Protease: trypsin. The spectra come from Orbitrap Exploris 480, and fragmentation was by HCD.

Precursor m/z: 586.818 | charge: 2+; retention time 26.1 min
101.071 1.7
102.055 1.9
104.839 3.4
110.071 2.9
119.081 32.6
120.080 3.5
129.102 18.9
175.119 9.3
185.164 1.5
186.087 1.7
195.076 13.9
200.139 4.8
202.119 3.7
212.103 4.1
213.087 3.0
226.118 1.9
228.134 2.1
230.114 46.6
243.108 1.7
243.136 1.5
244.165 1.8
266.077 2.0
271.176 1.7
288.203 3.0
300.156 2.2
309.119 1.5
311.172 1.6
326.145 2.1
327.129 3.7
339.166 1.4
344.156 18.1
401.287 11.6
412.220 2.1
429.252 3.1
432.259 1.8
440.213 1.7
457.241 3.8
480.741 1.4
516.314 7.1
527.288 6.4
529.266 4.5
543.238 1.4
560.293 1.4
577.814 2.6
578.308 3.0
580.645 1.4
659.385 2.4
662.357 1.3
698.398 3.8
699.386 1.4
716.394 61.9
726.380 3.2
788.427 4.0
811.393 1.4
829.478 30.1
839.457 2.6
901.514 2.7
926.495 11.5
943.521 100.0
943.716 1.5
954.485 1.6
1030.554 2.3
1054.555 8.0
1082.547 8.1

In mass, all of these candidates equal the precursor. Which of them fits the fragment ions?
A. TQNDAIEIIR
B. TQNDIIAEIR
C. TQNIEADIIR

TQNIEADIIR, candidate C. Counting the matched b and y ions gives 7 for A, 6 for B and 10 for C.

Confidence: confident
What each peak is: 101.071 [Q immonium], 102.055 [E immonium], 175.119 [y1], 200.139 [NI-CO internal], 202.119 [a2], 212.103 [b2-H2O], 213.087 [b2-NH3], 228.134 [NI internal], 230.114 [b2], 243.108 [QN internal], 243.136 [IE internal], 271.176 [y2-NH3], 288.203 [y2], 300.156 [ADI internal], 326.145 [b3-H2O], 327.129 [b3-NH3], 344.156 [b3], 401.287 [y3], 440.213 [b4-NH3], 457.241 [b4], 516.314 [y4], 527.288 [y9-H2O++], 577.814 [parent-H2O++], 578.308 [parent-NH3++], 716.394 [y6], 829.478 [y7], 926.495 [y8-NH3], 943.521 [y8], 1054.555 [y9-NH3]